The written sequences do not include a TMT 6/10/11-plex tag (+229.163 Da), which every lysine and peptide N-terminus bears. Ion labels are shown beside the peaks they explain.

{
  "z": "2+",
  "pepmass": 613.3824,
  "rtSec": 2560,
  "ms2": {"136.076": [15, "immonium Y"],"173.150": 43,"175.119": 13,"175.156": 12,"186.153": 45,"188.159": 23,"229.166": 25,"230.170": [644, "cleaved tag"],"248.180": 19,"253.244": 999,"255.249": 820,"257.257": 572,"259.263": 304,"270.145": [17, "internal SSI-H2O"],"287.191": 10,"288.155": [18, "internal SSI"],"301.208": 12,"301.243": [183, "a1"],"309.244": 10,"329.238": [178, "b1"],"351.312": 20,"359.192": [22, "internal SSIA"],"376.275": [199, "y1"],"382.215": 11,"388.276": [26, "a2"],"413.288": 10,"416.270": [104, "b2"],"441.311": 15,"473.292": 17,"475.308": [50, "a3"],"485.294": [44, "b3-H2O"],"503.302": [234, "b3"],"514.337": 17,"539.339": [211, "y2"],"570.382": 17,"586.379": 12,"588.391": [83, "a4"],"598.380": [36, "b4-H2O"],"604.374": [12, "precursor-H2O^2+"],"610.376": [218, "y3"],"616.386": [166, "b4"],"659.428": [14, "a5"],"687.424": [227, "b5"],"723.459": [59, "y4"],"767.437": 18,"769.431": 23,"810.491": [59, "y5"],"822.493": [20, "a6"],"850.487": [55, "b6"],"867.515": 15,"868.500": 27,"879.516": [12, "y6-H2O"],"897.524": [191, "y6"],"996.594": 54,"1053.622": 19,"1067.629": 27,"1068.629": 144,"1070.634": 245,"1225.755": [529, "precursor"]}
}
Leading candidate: VSSIAYK
Conf.: 0.99
PTMs: only the fixed ones | Chemical formula: C51[13C]8H98N10[15N]2O15 | Theoretical neutral mass: 1224.7484 Da | Matched intensity: 50% | Bond coverage: 6 of 6 | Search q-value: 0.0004 | Protein: Inosine-5'-monophosphate dehydrogenase (KIW84_032991, A0A9D4XX99) | Protein positions: 340-346 | Precursor neutral mass: 1224.750 Da

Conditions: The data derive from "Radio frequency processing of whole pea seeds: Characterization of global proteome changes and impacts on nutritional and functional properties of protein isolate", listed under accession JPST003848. Source species: Lathyrus oleraceus subsp. oleraceus. Digestion was done with trypsin. Instrument: Q Exactive.